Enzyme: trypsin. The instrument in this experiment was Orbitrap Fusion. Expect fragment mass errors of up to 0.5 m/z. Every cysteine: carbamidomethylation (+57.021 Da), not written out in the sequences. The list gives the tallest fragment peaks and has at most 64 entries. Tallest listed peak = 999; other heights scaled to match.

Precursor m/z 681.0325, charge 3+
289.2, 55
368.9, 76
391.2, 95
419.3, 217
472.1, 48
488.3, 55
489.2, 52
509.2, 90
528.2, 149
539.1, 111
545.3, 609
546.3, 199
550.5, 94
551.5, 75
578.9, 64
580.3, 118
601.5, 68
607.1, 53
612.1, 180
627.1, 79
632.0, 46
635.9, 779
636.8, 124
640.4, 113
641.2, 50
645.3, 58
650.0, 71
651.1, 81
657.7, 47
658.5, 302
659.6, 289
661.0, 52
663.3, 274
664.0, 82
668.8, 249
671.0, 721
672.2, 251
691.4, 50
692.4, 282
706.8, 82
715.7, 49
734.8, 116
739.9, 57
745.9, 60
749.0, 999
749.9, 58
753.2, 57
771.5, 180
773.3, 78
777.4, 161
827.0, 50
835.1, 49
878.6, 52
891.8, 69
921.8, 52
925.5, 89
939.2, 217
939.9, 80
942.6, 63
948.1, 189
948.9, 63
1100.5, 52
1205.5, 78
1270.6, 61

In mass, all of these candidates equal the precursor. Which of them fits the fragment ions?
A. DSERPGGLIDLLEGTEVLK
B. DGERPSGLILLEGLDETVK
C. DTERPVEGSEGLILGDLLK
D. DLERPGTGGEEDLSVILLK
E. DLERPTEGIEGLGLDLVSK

Best fit: C

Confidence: 0.99
Peak labels: 488.3 y_4; 545.3 y_5; 546.3 y_5 isotope; 635.9 b_12^2; 640.4 y_6-H2O; 641.2 y_6-H2O isotope; 658.5 y_6; 692.4 b_13^2; 739.9 b_14-H2O^2; 749.0 b_14^2; 771.5 y_7; 777.4 b_15^2; 835.1 b_16^2; 939.2 b_18-H2O^2; 948.1 b_18^2; 1100.5 b_10; 1270.6 b_12